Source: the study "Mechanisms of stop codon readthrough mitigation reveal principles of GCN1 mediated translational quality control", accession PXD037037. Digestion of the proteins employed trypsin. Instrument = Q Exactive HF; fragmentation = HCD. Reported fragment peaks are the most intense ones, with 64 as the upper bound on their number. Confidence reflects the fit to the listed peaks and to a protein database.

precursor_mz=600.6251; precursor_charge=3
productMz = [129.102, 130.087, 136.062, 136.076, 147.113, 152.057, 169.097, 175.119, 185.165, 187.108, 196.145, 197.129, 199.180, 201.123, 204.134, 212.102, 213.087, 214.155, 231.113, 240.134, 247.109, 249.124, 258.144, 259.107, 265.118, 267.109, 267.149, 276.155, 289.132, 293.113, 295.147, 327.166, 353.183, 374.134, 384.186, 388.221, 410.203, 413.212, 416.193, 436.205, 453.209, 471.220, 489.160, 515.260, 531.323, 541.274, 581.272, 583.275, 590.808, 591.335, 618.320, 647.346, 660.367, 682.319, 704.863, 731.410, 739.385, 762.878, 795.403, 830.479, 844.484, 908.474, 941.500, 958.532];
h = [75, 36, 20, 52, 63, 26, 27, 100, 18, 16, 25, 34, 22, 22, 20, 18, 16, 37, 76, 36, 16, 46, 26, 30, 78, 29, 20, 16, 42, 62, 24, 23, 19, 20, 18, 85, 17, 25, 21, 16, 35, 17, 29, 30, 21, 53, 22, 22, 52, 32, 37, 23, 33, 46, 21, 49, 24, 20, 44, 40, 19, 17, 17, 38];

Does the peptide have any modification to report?
The answer is no.

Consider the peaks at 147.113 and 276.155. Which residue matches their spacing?
The residue mass of glutamate (E) is 129.043, which matches the gap of 129.042.

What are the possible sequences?
EFDDLVARDPSAAHEK (0.99)

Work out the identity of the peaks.
129.102,y1-H2O
147.113,y1
541.274,y10^2
590.808,y11^2
249.124,a2
130.087,y1-NH3
259.107,b2-H2O
489.160,b4-H2O
258.144,y2-H2O
413.212,y3
647.346,y12^2
327.166,internal PSAA
704.863,y13^2
374.134,b3-H2O
276.155,y2